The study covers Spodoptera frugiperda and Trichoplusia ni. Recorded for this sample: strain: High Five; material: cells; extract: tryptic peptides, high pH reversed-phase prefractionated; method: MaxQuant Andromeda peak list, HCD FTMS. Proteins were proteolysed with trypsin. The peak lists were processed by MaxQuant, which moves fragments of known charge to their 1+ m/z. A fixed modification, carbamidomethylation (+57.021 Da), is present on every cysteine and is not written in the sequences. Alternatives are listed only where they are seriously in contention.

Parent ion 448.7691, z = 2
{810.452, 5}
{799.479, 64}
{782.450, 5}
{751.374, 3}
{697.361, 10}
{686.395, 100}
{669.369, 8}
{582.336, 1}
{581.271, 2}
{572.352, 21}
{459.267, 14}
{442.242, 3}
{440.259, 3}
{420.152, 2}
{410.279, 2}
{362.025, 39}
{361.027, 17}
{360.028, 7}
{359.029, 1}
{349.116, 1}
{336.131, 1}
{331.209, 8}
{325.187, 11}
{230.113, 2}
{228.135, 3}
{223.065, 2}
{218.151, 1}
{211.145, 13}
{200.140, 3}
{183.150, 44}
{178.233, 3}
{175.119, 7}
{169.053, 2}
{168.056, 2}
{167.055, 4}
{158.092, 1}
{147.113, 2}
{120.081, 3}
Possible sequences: {"PINLQGVR": 0.50, "PLNLQGVR": 0.50}
Leucine and isoleucine cannot be told apart here.
Observed mass: 895.524 Da
Identified fragments for the first candidate:
{810.452, 5} ?
{799.479, 64} y7
{782.450, 5} y7-NH3
{751.374, 3} ?
{697.361, 10} ?
{686.395, 100} y6
{669.369, 8} y6-NH3
{582.336, 1} ?
{581.271, 2} ?
{572.352, 21} y5
{459.267, 14} y4
{442.242, 3} y4-NH3
{440.259, 3} precursor-NH3^2
{420.152, 2} ?
{410.279, 2} ?
{362.025, 39} ?
{361.027, 17} ?
{360.028, 7} ?
{359.029, 1} ?
{349.116, 1} ?
{336.131, 1} ?
{331.209, 8} y3
{325.187, 11} b3
{230.113, 2} ?
{228.135, 3} internal-IN
{223.065, 2} ?
{218.151, 1} ?
{211.145, 13} b2
{200.140, 3} internal-IN-CO
{183.150, 44} a2
{178.233, 3} ?
{175.119, 7} y1
{169.053, 2} ?
{168.056, 2} ?
{167.055, 4} ?
{158.092, 1} y1-NH3
{147.113, 2} ?
{120.081, 3} ?